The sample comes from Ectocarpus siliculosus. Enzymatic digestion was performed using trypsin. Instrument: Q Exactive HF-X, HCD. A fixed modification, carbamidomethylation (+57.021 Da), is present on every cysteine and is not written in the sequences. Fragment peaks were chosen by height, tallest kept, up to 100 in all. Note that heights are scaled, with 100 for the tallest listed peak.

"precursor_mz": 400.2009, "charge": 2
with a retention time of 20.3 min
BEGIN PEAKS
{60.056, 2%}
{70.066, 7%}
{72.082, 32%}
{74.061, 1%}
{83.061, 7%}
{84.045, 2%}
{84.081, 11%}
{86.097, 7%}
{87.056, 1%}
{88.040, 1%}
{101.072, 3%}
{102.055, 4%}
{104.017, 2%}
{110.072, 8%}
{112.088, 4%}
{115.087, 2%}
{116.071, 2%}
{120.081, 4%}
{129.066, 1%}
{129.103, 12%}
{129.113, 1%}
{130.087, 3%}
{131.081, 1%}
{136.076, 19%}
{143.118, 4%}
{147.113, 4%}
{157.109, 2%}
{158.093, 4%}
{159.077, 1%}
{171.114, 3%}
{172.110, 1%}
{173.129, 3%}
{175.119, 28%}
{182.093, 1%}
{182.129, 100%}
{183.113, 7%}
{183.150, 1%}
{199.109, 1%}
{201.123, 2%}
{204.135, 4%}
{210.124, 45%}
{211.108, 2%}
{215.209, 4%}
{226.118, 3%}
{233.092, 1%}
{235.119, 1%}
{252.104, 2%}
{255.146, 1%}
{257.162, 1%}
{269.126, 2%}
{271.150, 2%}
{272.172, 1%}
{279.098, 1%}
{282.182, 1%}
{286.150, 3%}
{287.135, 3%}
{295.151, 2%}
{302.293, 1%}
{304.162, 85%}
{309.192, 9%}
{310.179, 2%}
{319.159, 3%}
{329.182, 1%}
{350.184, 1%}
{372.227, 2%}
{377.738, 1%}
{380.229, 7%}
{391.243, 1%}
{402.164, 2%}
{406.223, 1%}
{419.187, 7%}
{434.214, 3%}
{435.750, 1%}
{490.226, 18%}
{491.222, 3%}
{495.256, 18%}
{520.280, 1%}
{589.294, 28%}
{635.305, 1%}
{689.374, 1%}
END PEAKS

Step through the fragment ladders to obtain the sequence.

Precursor (2+) at m/z 400.2009: neutral mass 798.387 Da.

With water plus a proton (19.018) as the starting point, the y ladder from the C-terminus reads:
y1 175.119: +156.101 = R
y2 304.162: +129.043 = E
y3 419.187: +115.025 = D
y4 490.226: +71.039 = A
y5 589.294: +99.068 = V
What remains between the final y ion and the whole peptide (MH+)? 210.10 = an open gap

b-ion ladder, read starting at the N-terminus, from a single proton (1.007):
b? 211.108: +210.101 = an open gap
b? 310.179: +99.071 = V

So far the sequence reads [gap 210.101]VADER, with masses in place of the unread parts.

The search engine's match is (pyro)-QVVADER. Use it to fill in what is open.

210.101: (pyro)-QV, 210.100 by calculation
Its calculated mass is 798.387 Da, and the precursor gives 798.387.

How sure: 99%
Peak labels:
m/z 175.12: y1
m/z 304.16: y2
m/z 419.19: y3
m/z 490.23: y4
m/z 589.29: y5
m/z 295.15: y5++
m/z 211.11: b2
m/z 310.18: b3
m/z 157.11: y1-H2O
m/z 158.09: y1-NH3
m/z 286.15: y2-H2O
m/z 287.14: y2-NH3
m/z 402.16: y3-NH3
m/z 84.05: a1
m/z 183.11: a2
m/z 282.18: a3
m/z 72.08: imm V
m/z 88.04: imm D
m/z 101.07: imm Q
m/z 102.06: imm E
m/z 112.09: imm R-NH3
m/z 129.11: imm R